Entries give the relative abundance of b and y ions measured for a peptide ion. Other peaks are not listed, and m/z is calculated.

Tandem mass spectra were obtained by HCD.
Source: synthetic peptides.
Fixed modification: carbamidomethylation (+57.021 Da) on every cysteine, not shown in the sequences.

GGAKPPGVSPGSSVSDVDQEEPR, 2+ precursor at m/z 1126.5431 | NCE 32
175.119 0.01 "y1";
272.172 0.11 "y2";
314.182 0.02 "b4";
401.214 0.02 "y3";
411.235 0.07 "b5";
658.315 0.13 "y5";
664.378 0.05 "b8";
751.410 0.04 "b9";
872.411 0.07 "y7";
921.429 0.05 "y18++";
969.956 1.00 "y19++";
1034.003 0.03 "y20++";
1074.470 0.03 "y9";
1260.570 0.01 "y11";
1380.675 0.02 "b16";
1404.624 0.02 "y13";
1501.677 0.10 "y14";
1588.708 0.09 "y15";
1594.771 0.02 "b18";
1744.798 0.03 "y17";
1841.851 0.06 "y18";
1938.904 0.06 "y19"

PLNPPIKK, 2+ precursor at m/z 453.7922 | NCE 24
147.113 0.15 "y1";
211.144 0.56 "b2";
275.208 0.05 "y2";
291.702 0.01 "y5++";
325.187 0.50 "b3";
348.724 0.05 "y6++";
405.266 0.09 "y7++";
422.240 0.04 "b4";
485.345 0.07 "y4";
582.397 0.75 "y5";
632.377 0.08 "b6";
696.440 1.00 "y6";
760.472 0.08 "b7";
809.524 0.24 "y7"

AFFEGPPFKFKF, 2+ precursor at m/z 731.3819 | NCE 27
166.086 0.08 "y1";
219.113 0.73 "b2";
294.181 0.30 "y2";
366.181 0.48 "b3";
407.237 0.01 "y6++";
441.250 0.15 "y3";
455.763 0.08 "y7++";
484.274 0.17 "y8++";
495.224 0.16 "b4";
511.261 0.01 "b9++";
548.795 0.20 "y9++";
552.245 0.13 "b5";
569.345 0.14 "y4";
622.329 0.82 "y10++";
648.842 0.20 "b11++";
695.863 0.19 "y11++";
716.413 0.04 "y5";
813.466 0.17 "y6";
893.419 0.08 "b8";
910.519 0.88 "y7";
967.540 1.00 "y8";
1021.514 0.11 "b9";
1096.583 0.45 "y9";
1168.583 0.35 "b10";
1243.651 0.37 "y10";
1296.678 0.03 "b11";
1390.719 0.01 "y11"

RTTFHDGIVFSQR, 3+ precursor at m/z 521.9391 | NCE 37
175.119 0.26 "y1";
303.178 0.04 "y2";
322.169 0.27 "b5++";
359.204 0.10 "b3";
375.219 0.01 "y6++";
379.683 0.70 "b6++";
390.210 0.19 "y3";
408.193 1.00 "b7++";
464.735 0.11 "b8++";
506.272 0.83 "b4";
514.270 0.02 "b9++";
529.773 0.02 "y9++";
537.278 0.58 "y4";
603.307 0.01 "y10++";
631.320 0.01 "b11++";
636.346 0.65 "y5";
643.331 0.08 "b5";
704.354 0.01 "y12++";
749.430 0.11 "y6";
758.358 0.05 "b6";
806.452 0.38 "y7";
815.379 0.11 "b7";
921.479 0.22 "y8";
928.464 0.03 "b8";
1027.532 0.01 "b9";
1058.538 0.01 "y9"

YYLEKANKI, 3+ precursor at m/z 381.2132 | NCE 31
132.102 0.37 "y1";
260.197 0.34 "y2";
327.134 0.17 "b2";
351.711 0.26 "y6++";
374.240 0.18 "y3";
408.253 0.28 "y7++";
445.277 0.52 "y4";
489.785 0.14 "y8++";
573.372 0.79 "y5";
702.414 1.00 "y6";
815.499 0.27 "y7"

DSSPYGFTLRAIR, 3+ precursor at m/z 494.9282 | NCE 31
175.119 0.08 "y1";
203.066 0.06 "b2";
438.774 0.03 "y7++";
467.285 0.38 "y8++";
548.817 0.48 "y9++";
597.343 1.00 "y10++";
640.859 0.34 "y11++";
684.375 0.01 "y12++"

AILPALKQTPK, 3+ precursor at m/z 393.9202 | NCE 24
147.113 0.01 "y1";
185.128 0.10 "b2";
244.166 0.01 "y2";
298.213 0.01 "b3";
301.187 0.01 "y5++";
345.213 0.01 "y3";
357.729 0.01 "y6++";
393.248 0.03 "y7++";
395.265 0.01 "b4";
441.774 0.54 "y8++";
473.272 0.01 "y4";
498.316 1.00 "y9++";
554.858 0.09 "y10++";
601.367 0.02 "y5";
714.451 0.03 "y6";
785.488 0.04 "y7";
882.541 0.04 "y8"

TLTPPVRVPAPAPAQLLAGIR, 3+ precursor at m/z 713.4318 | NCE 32
175.119 0.03 "y1";
215.139 0.38 "b2";
316.187 0.13 "b3";
345.224 0.07 "y3";
416.262 0.11 "y4";
469.793 0.38 "y9++";
505.311 0.01 "y10++";
529.346 0.16 "y5";
553.838 0.07 "y11++";
642.430 0.13 "y6";
765.462 0.03 "b7";
765.467 0.03 "y15++";
770.488 0.14 "y7";
815.002 0.02 "y16++";
841.525 0.11 "y8";
863.528 0.39 "y17++";
864.530 0.10 "b8";
912.054 1.00 "y18++";
938.578 0.38 "y9";
962.578 0.36 "y19++";
1009.615 0.05 "y10";
1032.620 0.08 "b10";
1106.668 0.06 "y11";
1200.710 0.08 "b12";
1274.758 0.02 "y13"

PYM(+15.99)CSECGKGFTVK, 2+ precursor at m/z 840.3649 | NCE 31
147.113 0.41 "y1";
246.181 0.35 "y2";
261.123 0.74 "b2";
347.229 0.38 "y3";
408.159 0.74 "b3";
494.297 0.09 "y4";
551.319 0.62 "y5";
568.189 0.21 "b4";
636.789 0.15 "y11++";
655.221 0.08 "b5";
679.414 0.14 "y6";
710.307 1.00 "y12++";
717.778 0.12 "b12++";
736.435 0.34 "y7";
767.312 0.11 "b13++";
784.264 0.17 "b6";
791.839 0.69 "y13++";
896.466 0.50 "y8";
1001.316 0.07 "b8";
1025.508 0.24 "y9";
1112.541 0.70 "y10";
1129.411 0.15 "b9";
1272.571 0.90 "y11";
1333.501 0.10 "b11";
1419.607 0.34 "y12";
1434.549 0.07 "b12";
1582.670 0.11 "y13"

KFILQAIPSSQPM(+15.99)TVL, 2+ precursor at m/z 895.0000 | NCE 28
231.170 0.02 "y2";
389.255 0.05 "b3";
502.339 0.06 "b4";
576.306 0.48 "y5";
630.397 0.07 "b5";
655.877 0.03 "b12++";
701.434 0.19 "b6";
779.919 0.03 "b14++";
814.519 1.00 "b7";
829.453 0.08 "b15++";
975.482 0.41 "y9";
998.603 0.03 "b9";
1085.635 0.03 "b10";
1088.566 0.02 "y10";
1213.694 0.45 "b11"

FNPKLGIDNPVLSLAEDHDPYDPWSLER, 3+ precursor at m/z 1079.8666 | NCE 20
175.119 0.12 "y1";
262.119 0.18 "b2";
487.266 0.12 "b4";
600.350 0.39 "b5";
657.372 0.10 "b6";
707.823 0.13 "y11++";
770.456 0.11 "b7";
787.410 1.00 "y6";
885.483 0.15 "b8";
965.434 0.08 "y16++";
981.010 0.07 "b18++";
1038.523 0.29 "b19++";
1071.510 0.52 "y18++";
1162.553 0.41 "y9";
1177.058 0.12 "y20++";
1226.095 0.53 "b22++";
1234.572 0.16 "y21++";
1277.580 0.10 "y10";
1319.625 0.36 "y23++";
1376.167 0.16 "y24++";
1414.639 0.10 "y11"

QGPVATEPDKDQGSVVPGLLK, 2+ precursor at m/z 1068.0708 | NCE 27
147.113 0.03 "y1";
260.197 0.06 "y2";
382.208 0.03 "b4";
430.302 0.02 "y4";
527.355 1.00 "y5";
554.293 0.04 "b6";
626.424 0.09 "y6";
683.336 0.09 "b7";
726.906 0.03 "y14++";
804.897 0.05 "b16++";
877.470 0.03 "y17++";
895.416 0.03 "b9";
975.531 0.06 "y19++";
997.604 0.05 "y10";
1023.511 0.03 "b10";
1112.631 0.03 "y11";
1138.537 0.03 "b11";
1240.726 0.04 "y12";
1452.806 0.22 "y14";
1509.718 0.03 "b15";
1581.848 0.05 "y15";
1608.786 0.18 "b16";
1682.896 0.05 "y16"